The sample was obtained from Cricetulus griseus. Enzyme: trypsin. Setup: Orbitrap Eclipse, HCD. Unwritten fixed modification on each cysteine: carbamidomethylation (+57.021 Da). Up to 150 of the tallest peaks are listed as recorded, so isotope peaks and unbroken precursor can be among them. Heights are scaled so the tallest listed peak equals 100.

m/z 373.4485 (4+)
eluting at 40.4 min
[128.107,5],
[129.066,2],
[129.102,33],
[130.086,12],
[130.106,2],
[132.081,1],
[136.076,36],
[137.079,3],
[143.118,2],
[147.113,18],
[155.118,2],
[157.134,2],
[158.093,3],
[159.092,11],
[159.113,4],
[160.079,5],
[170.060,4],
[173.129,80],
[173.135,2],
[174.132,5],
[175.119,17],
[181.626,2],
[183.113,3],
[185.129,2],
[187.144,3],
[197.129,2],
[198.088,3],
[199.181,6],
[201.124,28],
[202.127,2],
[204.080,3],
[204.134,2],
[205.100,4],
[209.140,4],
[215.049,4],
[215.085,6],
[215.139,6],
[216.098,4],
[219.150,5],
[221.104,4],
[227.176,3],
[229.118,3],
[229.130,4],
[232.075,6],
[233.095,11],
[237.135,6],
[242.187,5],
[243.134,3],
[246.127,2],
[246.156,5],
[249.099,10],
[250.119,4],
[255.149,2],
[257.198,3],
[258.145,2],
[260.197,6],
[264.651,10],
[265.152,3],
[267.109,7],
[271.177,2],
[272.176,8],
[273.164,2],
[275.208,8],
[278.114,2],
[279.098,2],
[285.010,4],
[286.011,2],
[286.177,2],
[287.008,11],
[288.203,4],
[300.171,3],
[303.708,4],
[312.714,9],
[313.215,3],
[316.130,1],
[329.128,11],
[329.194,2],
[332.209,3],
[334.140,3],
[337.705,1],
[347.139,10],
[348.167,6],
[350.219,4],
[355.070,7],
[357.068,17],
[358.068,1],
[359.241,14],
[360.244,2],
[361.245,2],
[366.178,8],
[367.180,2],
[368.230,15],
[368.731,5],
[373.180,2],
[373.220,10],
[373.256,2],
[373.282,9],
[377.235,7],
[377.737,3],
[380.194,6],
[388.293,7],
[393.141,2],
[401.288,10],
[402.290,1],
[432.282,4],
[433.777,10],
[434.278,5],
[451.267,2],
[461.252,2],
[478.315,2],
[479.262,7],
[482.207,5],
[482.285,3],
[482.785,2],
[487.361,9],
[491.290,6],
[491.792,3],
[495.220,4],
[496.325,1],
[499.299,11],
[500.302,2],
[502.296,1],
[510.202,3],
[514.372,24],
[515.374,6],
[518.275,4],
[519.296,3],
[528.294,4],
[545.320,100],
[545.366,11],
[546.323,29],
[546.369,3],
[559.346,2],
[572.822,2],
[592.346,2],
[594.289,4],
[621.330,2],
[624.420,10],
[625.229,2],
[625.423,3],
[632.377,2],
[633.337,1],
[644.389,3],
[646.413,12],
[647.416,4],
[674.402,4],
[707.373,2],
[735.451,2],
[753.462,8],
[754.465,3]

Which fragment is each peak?
y(1) = 147.113 | y(2) = 275.208 | y(3) = 388.293 | y(4) = 487.361 | y(5) = 624.420 | y(5)^2 = 312.714 | y(6) = 753.462 | y(6)^2 = 377.235 | y(7)^2 = 433.777 | y(8)^2 = 491.290 | y(9)^2 = 572.822 | b(2) = 233.095 | b(3) = 347.139 | b(4) = 510.202 | b(5) = 625.229 | y(1)-18 = 129.102 | y(1)-17 = 130.086 | y(2)-18 = 257.198 | y(6)-18 = 735.451 | y(6)-18^2 = 368.230 | y(8)-18^2 = 482.285 | y(10)-17^2 = 621.330 | b(2)-18 = 215.085 | b(3)-18 = 329.128 | a(2) = 205.100 | a(4) = 482.207 | internal-EHV-18 = 348.167 | internal-HVI = 350.219 | internal-EHV = 366.178 | internal-IEH = 380.194 | internal-NYD = 393.141 | internal-HVIK = 478.315 | internal-IEHV = 479.262 | internal-DIEH = 495.220 | immonium Y = 136.076 | y(1)-18 M+1 = 130.106 | immonium Y M+1 = 137.079 | y(5)^2 M+1 = 313.215 | internal-EHV M+1 = 367.180 | y(6)-18^2 M+1 = 368.731 | y(6)^2 M+1 = 377.737 | y(7)^2 M+1 = 434.278 | y(8)-18^2 M+1 = 482.785 | y(8)^2 M+1 = 491.792 | y(5) M+1 = 625.423 | y(6) M+1 = 754.465

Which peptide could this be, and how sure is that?
MTNYDIEHVIKK (0.99)